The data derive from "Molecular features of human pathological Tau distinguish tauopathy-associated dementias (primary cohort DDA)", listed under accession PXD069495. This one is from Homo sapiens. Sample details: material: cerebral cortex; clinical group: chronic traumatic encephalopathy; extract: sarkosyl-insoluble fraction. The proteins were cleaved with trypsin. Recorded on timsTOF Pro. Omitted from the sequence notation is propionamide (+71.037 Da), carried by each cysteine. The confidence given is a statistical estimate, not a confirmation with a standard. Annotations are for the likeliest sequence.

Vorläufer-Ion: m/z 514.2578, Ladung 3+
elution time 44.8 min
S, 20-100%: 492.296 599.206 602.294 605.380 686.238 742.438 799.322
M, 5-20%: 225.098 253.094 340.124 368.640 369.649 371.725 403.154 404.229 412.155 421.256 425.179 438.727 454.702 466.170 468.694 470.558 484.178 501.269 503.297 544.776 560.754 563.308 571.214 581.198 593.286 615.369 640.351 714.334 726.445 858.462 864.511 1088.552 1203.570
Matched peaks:
421.256  y3
492.296  y4
605.380  y5
742.438  y6
371.725  y6++
501.269  y9++
1088.552  y10
544.776  y10++
1203.570  y11
602.294  y11++
714.334  y13++
799.322  b8
468.694  b9++
560.754  b11++
404.229  y3-NH3
593.286  y11-H2O++
225.098  int(SH)
253.094  int(HD)
340.124  int(SHD)
Peptide call: LSHDSGSDHLAFVR
Chance of being right: 0.99
Mods: none
Formula: C66H101N21O22
Monoisotopic mass: 1539.7430 Da
Error: +5.6 ppm
Intensity explained: 63%
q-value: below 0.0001
Source protein: ATP-dependent RNA helicase DHX30 (DHX30, Q7L2E3)
Location: 928-941
Specificity: one end was not made by the enzyme
Order not fixed by the main ion series: S2-H3, G6-D8, F12-R14